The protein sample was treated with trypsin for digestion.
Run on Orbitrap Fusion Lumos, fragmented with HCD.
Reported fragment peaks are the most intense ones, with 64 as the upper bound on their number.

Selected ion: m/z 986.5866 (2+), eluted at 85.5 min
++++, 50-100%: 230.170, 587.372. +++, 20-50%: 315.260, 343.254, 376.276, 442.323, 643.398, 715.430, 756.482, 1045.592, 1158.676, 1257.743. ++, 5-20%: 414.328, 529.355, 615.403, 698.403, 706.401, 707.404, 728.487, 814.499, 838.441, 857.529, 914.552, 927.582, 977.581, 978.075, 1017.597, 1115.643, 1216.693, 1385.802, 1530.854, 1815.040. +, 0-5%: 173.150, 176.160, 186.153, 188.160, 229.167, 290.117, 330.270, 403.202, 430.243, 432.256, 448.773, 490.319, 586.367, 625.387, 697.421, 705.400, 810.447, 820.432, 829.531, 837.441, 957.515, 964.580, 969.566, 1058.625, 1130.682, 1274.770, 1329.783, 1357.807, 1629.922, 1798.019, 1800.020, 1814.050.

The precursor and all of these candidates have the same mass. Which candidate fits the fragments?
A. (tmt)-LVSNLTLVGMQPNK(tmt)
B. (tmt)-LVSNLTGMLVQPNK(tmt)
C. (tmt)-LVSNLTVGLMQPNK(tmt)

Option B: (tmt)-LVSNLTGMLVQPNK(tmt). Matches (b and y ions) = 17 for A, 23 for B and 17 for C.

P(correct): 0.99
Peak annotations: 230.170 intact tag, 290.117 int(TGM), 315.260 a1, 343.254 b1, 376.276 y1, 403.202 int(LTGM), 414.328 a2, 442.323 b2, 490.319 y2, 529.355 b3, 587.372 y3, 615.403 a4, 625.387 b4-18, 643.398 b4, 697.421 y4-18, 698.403 y4-17, 715.430 y4, 728.487 a5, 756.482 b5, 814.499 y5, 829.531 a6, 857.529 b6, 914.552 b7, 927.582 y6, 977.581 precursor-18(2+), 978.075 precursor-17(2+), 1017.597 a8, 1045.592 b8, 1058.625 y7, 1115.643 y8, 1130.682 a9, 1158.676 b9, 1216.693 y9, 1257.743 b10, 1329.783 y10, 1357.807 a11, 1385.802 b11, 1530.854 y12, 1629.922 y13